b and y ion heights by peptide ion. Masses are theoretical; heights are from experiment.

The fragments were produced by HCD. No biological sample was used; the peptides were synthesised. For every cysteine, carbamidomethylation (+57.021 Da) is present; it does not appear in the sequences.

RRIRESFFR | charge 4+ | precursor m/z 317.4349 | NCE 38
157.108  23 [b2++]
175.119  100 [y1]
194.803  5 [b4+++]
213.650  2 [b3++]
237.817  9 [b5+++]
266.828  4 [b6+++]
291.701  3 [b4++]
313.210  6 [b2]
322.187  91 [y2]
356.222  12 [b5++]
399.738  3 [b6++]
426.294  6 [b3]
469.256  17 [y3]
556.288  9 [y4]
685.330  5 [y5]

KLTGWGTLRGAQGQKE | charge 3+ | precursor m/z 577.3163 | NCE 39
148.060  45 [y1]
242.186  41 [b2]
276.155  100 [y2]
343.234  10 [b3]
400.255  5 [b4]
404.214  3 [y3]
461.235  11 [y4]
507.298  2 [b9++]
544.296  3 [y10++]
571.327  11 [b11++]
572.807  9 [y11++]
586.335  3 [b5]
589.294  3 [y5]
635.357  5 [b12++]
643.356  4 [b6]
663.867  11 [b13++]
665.847  8 [y12++]
694.357  13 [y13++]
717.353  7 [y7]
727.897  11 [b14++]
744.404  4 [b7]
744.881  24 [y14++]
801.423  6 [y15++]
873.454  8 [y8]
986.538  8 [y9]
1013.589  3 [b9]
1087.585  9 [y10]
1144.607  19 [y11]
1387.708  2 [y13]

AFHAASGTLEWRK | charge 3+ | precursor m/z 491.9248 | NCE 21
147.113  3 [y1]
219.113  12 [b2]
245.150  7 [y3++]
303.214  3 [y2]
309.672  5 [y4++]
356.172  38 [b3]
366.214  14 [y5++]
372.177  4 [b8++]
416.737  4 [y6++]
427.209  11 [b4]
428.719  2 [b9++]
445.248  5 [y7++]
488.764  10 [y8++]
489.293  27 [y3]
493.241  3 [b10++]
498.246  4 [b5]
524.283  28 [y9++]
559.801  100 [y10++]
585.278  2 [b6]
618.336  32 [y4]
628.331  97 [y11++]
642.299  5 [b7]
664.331  6 [b12++]
701.865  2 [y12++]
731.420  8 [y5]
743.347  16 [b8]
856.431  3 [b9]
976.521  1 [y8]
985.474  2 [b10]
1047.558  1 [y9]

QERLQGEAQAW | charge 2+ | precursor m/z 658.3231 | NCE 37
205.097  100 [y1]
258.108  9 [b2]
276.134  44 [y2]
328.180  2 [b5++]
356.690  3 [b6++]
404.193  3 [y3]
414.210  18 [b3]
421.212  19 [b7++]
456.730  9 [b8++]
520.760  2 [b9++]
527.294  14 [b4]
556.278  4 [b10++]
655.352  31 [b5]
712.374  19 [b6]
789.353  2 [y7]
841.416  94 [b7]
912.453  77 [b8]
1040.512  55 [b9]
1058.538  3 [y9]
1111.549  15 [b10]

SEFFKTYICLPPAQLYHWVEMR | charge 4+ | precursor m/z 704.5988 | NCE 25
175.119  1 [y1]
217.082  8 [b2]
306.159  3 [y2]
364.150  2 [b3]
477.240  1 [y11+++]
508.758  1 [b8++]
509.591  29 [y12+++]
511.219  1 [b4]
534.270  1 [y4]
547.285  1 [y13+++]
588.773  3 [b9++]
631.311  1 [y9++]
639.314  1 [b5]
645.315  1 [b10++]
666.830  1 [y10++]
715.356  17 [y11++]
720.350  2 [y5]
740.361  1 [b6]
763.882  100 [y12++]
769.059  1 [y18+++]
818.082  3 [y19+++]
820.424  7 [y13++]
857.409  2 [y6]
867.104  8 [y20+++]
900.440  6 [y14++]
903.425  4 [b7]
956.982  1 [y15++]
1016.509  6 [b8]
1020.472  1 [y7]
1038.513  1 [y16++]
1089.037  1 [y17++]
1133.556  1 [y8]
1176.539  7 [b9]
1261.615  1 [y9]
1289.623  5 [b10]
1429.704  1 [y11]
1526.757  1 [y12]

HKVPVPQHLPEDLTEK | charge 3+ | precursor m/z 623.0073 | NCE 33
147.113  19 [y1]
231.645  3 [b4++]
266.161  32 [b2]
276.155  7 [y2]
281.179  1 [b5++]
329.705  2 [b6++]
365.230  30 [b3]
377.203  10 [y3]
393.735  6 [b7++]
416.208  5 [y7++]
462.264  43 [b8++]
472.750  1 [y8++]
490.287  12 [y4]
518.806  28 [b9++]
541.280  12 [y9++]
561.351  14 [b5]
605.309  10 [y10++]
605.314  10 [y5]
653.836  41 [y11++]
689.367  5 [b12++]
734.357  3 [y6]
745.909  2 [b13++]
751.896  14 [y13++]
786.462  13 [b7]
796.433  1 [b14++]
801.430  17 [y14++]
831.409  100 [y7]
860.954  1 [b15++]
865.478  3 [y15++]
923.521  1 [b8]
944.494  20 [y8]
1036.605  3 [b9]
1081.552  12 [y9]
1209.611  2 [y10]
1306.664  8 [y11]

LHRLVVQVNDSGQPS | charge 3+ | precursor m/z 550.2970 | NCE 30
106.050  2 [y1]
203.103  100 [y2]
251.150  2 [b2]
407.251  1 [b3]
423.769  8 [b7++]
473.303  6 [b8++]
520.335  1 [b4]
530.325  5 [b9++]
587.838  10 [b10++]
619.404  5 [b5]
631.354  5 [b11++]
659.865  6 [b12++]
718.472  7 [b6]
723.894  8 [b13++]
846.531  5 [b7]
945.599  5 [b8]
1059.642  1 [b9]
1174.669  2 [b10]
1318.723  2 [b12]

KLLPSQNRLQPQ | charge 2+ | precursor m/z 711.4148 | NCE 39
147.076  17 [y1]
242.186  9 [b2]
244.129  37 [y2]
355.270  18 [b3]
534.283  1 [y9++]
641.373  3 [y5]
755.416  4 [y6]
781.457  1 [b7]
883.474  4 [y7]
970.506  13 [y8]
1067.559  100 [y9]
1178.700  3 [b10]
1180.643  18 [y10]
1293.727  7 [y11]

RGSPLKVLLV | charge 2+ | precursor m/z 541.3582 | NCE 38
118.086  3 [y1]
231.170  25 [y2]
301.162  9 [b3]
320.200  5 [b6++]
369.735  63 [b7++]
398.215  2 [b4]
426.277  38 [b8++]
482.819  4 [b9++]
511.299  100 [b5]
639.394  97 [b6]
738.462  33 [b7]
851.546  19 [b8]

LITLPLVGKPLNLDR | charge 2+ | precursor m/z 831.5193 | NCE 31
175.119  11 [y1]
227.175  28 [b2]
290.146  1 [y2]
328.223  52 [b3]
441.307  4 [b4]
456.767  1 [y8++]
506.301  4 [y9++]
517.273  1 [y4]
538.360  2 [b5]
562.843  1 [y10++]
611.369  59 [y11++]
651.444  2 [b6]
667.911  10 [y12++]
718.435  11 [y13++]
727.410  30 [y6]
750.512  1 [b7]
774.977  2 [y14++]
855.505  6 [y7]
912.526  43 [y8]
1011.595  15 [y9]
1124.679  8 [y10]
1221.731  100 [y11]
1334.815  4 [y12]
1435.863  9 [y13]
1487.920  1 [b14]

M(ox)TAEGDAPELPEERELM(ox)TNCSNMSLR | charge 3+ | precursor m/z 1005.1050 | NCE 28
175.119  8 [y1]
249.090  55 [b2]
320.127  18 [b3]
449.170  14 [b4]
621.218  11 [b6]
692.256  11 [b7]
878.892  12 [y14++]
991.940  48 [y16++]
1048.482  13 [y17++]
1161.530  100 [y19++]
1197.048  51 [y20++]
1254.562  9 [y21++]
1283.073  66 [y22++]
1347.594  28 [y23++]
1383.112  28 [y24++]